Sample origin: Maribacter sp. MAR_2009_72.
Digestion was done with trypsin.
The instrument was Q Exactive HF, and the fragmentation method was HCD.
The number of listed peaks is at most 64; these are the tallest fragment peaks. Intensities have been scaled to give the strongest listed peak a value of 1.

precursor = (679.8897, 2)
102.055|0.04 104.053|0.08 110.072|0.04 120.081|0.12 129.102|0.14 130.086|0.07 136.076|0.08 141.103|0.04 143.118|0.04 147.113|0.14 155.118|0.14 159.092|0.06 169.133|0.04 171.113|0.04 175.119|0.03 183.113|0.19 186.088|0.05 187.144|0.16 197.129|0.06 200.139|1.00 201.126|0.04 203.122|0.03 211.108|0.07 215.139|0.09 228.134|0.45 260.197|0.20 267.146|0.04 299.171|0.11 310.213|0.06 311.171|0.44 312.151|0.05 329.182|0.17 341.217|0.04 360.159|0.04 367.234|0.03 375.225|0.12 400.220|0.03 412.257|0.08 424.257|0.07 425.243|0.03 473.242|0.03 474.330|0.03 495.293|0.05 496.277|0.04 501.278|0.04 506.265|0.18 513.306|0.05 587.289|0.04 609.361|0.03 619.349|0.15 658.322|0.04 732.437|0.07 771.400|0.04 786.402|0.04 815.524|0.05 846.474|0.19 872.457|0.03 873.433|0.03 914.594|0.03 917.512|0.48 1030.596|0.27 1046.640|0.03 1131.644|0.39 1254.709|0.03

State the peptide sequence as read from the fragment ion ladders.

The precursor sits at m/z 679.8897 with charge 2+, so the neutral mass is 1357.765 Da.

y series, read from the C-terminus, starting from water plus a proton (19.018):
y1 147.113: +128.095 = K
y2 260.197: +113.084 = L/I
y3 375.225: +115.028 = D
y4 506.265: +131.040 = M
y5 619.349: +113.084 = L/I
y6 732.437: +113.088 = L/I
y7 846.474: +114.037 = N
y8 917.512: +71.038 = A
y9 1030.596: +113.084 = L/I
y10 1131.644: +101.048 = T
Spacing between the final y ion and MH+: 227.13 = a gap that fits A + R, or L/I + N, or Q + V (order open)

b series | from N-terminus | start H+ (1.007):
b2 228.134: +227.127 = a gap that fits A + R, or L/I + N, or Q + V (order open)
b3 329.182: +101.048 = T
b5 513.306: +184.124 = a gap that fits A + L/I (order open)

From these steps alone: [227.127 Da]TLANLLMDLK. Leu and Ile weigh the same, so both are written L.

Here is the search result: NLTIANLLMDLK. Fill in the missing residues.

227.127 = NL (calculated 227.127)
Whole peptide: calculated 1357.764 Da, measured 1357.765.

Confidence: secure
Fragment annotation:
- 147.113: y1
- 260.197: y2
- 375.225: y3
- 506.265: y4
- 619.349: y5
- 732.437: y6
- 846.474: y7
- 917.512: y8
- 1030.596: y9
- 1131.644: y10
- 228.134: b2
- 329.182: b3
- 513.306: b5
- 129.102: y1-H2O
- 130.086: y1-NH3
- 211.108: b2-NH3
- 311.171: b3-H2O
- 424.257: b4-H2O
- 425.243: b4-NH3
- 495.293: b5-H2O
- 496.277: b5-NH3
- 200.139: a2
- 186.088: internal AN
- 187.144: internal LT-CO
- 197.129: internal LT-H2O
- 215.139: internal LT
- 299.171: internal IAN
- 341.217: internal NLL
- 360.159: internal LMD
- 400.220: internal TIAN
- 412.257: internal IANL
- 473.242: internal LLMD
- 104.053: imm(M)